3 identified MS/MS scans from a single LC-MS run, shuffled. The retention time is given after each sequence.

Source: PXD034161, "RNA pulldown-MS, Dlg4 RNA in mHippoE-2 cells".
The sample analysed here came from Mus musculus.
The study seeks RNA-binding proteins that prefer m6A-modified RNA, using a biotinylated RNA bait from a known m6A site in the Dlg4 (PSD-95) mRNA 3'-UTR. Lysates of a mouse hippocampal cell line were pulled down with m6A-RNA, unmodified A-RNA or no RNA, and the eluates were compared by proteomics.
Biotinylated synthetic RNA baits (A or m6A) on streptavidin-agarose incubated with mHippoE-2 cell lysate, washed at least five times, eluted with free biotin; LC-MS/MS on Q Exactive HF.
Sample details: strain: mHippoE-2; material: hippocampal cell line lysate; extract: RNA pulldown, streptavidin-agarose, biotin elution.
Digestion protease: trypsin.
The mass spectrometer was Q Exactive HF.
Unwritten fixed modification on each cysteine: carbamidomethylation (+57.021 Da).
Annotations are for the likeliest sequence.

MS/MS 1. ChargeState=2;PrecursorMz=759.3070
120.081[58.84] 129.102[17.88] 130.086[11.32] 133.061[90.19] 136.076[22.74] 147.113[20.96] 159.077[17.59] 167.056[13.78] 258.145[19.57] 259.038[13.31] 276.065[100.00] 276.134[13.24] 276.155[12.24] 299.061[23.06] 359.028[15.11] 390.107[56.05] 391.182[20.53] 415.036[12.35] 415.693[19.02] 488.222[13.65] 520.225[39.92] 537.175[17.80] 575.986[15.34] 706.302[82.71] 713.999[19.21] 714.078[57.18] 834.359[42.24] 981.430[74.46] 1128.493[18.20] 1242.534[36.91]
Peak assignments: b2 = 276.065 | y5 = 706.302 | y7 = 981.430 | imm(F) = 120.081 | b3 = 390.107 | y6 = 834.359 | y4 = 520.225 | y9 = 1242.534 | y1 = 147.113 | y3 = 391.182 | y2-18 = 258.145 | y8 = 1128.493 | y1-18 = 129.102 | b4 = 537.175 | FQ internal = 276.134 | y2 = 276.155 | y1-17 = 130.086
Top candidate: DCNFFQWEDEK
Chance of being right: 0.99
Lower-ranked matches: none
RT (min): 71.8

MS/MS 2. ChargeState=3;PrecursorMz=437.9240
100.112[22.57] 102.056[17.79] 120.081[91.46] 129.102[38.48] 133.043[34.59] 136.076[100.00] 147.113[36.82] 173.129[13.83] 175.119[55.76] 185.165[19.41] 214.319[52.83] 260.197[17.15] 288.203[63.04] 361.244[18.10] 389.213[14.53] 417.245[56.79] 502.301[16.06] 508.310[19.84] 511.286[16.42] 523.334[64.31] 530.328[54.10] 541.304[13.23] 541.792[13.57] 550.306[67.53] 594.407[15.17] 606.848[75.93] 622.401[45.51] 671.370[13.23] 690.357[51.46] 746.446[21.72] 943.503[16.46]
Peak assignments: y10^2+ = 606.848 | y9^2+ = 550.306 | b5 = 523.334 | y2 = 288.203 | y3 = 417.245 | y1 = 175.119 | y4 = 530.328 | y5 = 690.357 | b6 = 622.401 | imm(C(cam)) = 133.043 | a2 = 185.165 | imm(E) = 102.056 | y8 = 943.503 | a6 = 594.407 | y9-17^2+ = 541.792 | y9-18^2+ = 541.304
Top candidate: VIRPGVCLELR
Chance of being right: 0.99
Lower-ranked matches: none
RT (min): 59.6

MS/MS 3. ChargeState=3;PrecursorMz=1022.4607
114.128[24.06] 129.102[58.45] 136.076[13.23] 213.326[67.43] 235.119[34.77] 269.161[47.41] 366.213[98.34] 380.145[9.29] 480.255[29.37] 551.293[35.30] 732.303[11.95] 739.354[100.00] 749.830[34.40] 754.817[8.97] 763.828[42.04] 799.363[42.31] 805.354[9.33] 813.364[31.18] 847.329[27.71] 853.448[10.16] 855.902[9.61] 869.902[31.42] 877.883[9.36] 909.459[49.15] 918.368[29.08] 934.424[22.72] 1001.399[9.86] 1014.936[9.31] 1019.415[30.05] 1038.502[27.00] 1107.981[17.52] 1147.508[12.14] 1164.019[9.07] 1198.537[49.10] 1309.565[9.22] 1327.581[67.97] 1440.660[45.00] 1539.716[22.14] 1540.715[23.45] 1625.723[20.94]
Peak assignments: y7 = 739.354 | y3 = 366.213 | y12 = 1327.581 | y9 = 909.459 | y11 = 1198.537 | y2 = 269.161 | y13 = 1440.660 | b13^2+ = 763.828 | y5 = 551.293 | PH internal = 235.119 | b15^2+ = 869.902 | b14^2+ = 813.364 | b9 = 1019.415 | y4 = 480.255 | b8 = 918.368 | b7 = 847.329 | y10 = 1038.502 | y14 M+1 = 1540.715 | b16^2+ = 934.424 | y14 = 1539.716 | b14 = 1625.723 | imm(Y) = 136.076 | b10 = 1147.508 | b6 = 732.303 | b9-18 = 1001.399 | DTY internal = 380.145 | y12-18 = 1309.565 | b20^2+ = 1164.019 | b13-18^2+ = 754.817
Top candidate: KSEEEEDATKDTYVIECEGIGMANPHL
Chance of being right: 0.99
Lower-ranked matches: none
RT (min): 69.6